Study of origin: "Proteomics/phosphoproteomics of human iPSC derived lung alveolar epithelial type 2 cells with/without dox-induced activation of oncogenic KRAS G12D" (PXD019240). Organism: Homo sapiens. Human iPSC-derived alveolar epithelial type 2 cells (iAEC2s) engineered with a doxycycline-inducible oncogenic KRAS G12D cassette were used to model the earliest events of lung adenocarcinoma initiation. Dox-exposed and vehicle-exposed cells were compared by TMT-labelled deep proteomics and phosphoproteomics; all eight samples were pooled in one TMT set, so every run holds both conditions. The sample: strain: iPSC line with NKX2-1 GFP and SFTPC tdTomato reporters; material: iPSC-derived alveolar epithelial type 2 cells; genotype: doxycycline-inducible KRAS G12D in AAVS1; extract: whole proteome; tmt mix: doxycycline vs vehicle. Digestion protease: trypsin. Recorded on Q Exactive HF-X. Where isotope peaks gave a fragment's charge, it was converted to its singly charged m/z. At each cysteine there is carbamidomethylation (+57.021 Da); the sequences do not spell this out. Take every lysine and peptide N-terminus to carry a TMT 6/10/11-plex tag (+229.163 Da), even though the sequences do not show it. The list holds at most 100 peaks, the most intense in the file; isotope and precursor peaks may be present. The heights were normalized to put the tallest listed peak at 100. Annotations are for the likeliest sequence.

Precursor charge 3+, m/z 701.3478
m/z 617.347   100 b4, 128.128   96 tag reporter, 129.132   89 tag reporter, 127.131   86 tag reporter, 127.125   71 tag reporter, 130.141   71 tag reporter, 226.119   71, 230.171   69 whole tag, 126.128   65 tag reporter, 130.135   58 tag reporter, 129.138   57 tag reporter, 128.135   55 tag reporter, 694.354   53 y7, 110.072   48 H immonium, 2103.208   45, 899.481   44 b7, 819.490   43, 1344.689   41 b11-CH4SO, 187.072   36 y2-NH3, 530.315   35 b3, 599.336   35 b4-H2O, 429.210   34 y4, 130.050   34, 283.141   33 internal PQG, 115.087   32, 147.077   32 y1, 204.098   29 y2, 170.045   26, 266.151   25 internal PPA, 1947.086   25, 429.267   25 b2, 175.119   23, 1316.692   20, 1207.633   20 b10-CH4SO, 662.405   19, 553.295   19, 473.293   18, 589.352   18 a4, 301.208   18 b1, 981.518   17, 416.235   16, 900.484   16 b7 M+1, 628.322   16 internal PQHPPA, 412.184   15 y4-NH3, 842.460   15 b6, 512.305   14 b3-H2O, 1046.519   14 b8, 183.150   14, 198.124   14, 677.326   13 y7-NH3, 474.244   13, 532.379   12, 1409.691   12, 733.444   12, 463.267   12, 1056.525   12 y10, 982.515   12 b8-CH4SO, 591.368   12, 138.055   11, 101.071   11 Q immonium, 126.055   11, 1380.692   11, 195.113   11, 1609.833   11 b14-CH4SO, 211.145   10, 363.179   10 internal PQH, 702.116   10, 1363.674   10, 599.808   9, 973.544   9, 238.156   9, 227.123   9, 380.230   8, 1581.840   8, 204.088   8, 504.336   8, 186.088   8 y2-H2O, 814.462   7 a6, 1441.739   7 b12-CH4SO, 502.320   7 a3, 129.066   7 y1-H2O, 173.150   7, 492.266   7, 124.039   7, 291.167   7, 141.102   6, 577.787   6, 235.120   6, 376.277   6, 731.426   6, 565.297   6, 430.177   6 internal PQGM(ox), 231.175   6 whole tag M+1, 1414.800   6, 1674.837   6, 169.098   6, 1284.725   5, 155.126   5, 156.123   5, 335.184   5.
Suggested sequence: AQTSPQGM(ox)PQHPPAPQGQ
Reliability: secure
Modifications: oxidation on M8
Molecular formula: C86[13C]4H141N26[15N]O29S
Monoisotopic mass: 2101.0214 Da
Share of listed intensity explained: 67%
Cleavages seen: 11 of 17
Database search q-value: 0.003
Cleavage: one end was not made by the enzyme
Residues the ladder does not order: P5-Q6, P9-H11, P12-A14, P15-Q16